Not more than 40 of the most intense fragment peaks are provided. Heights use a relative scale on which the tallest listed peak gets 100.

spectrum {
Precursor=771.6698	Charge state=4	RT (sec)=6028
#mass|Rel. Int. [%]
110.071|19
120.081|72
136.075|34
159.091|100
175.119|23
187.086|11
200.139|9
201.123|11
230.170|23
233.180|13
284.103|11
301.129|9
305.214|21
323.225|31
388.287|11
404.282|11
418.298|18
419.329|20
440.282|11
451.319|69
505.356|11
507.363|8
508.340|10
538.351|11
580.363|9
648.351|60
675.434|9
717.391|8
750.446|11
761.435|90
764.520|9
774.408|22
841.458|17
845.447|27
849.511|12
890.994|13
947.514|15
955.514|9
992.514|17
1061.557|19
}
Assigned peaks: y1 (175.119), y6 (717.391), y7 (774.408), y8 (845.447), y9 (992.514), y12++ (841.458), y13++ (890.994), y14++ (955.514), b1 (418.298), b3 (648.351), b4 (761.435), b5 (947.514), b6 (1061.557), int. WN (301.129), int. VK[TMTpro]E[Methyl] (675.434), F immonium (120.081), W immonium (159.091), cleaved tag (305.214)
Sequences that fit:
1. [TMTpro]-IDDIWNLEVK[TMTpro]E[Methyl]NFAGEATLQR, 85%
PTMs: a TMTpro tag on the N-terminus, a TMTpro tag on K10 and methylation on E11
Explained intensity: 60%
Cleavages seen: 13 of 20
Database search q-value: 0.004
Organism: Homo sapiens
Precursor neutral mass: 3082.650 Da
Order taken from the database: K10-N12, E16-Q20

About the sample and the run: Biological source: Homo sapiens. Cleavage enzyme: trypsin. Fragmentation by HCD; spectra measured on Orbitrap Exploris 480.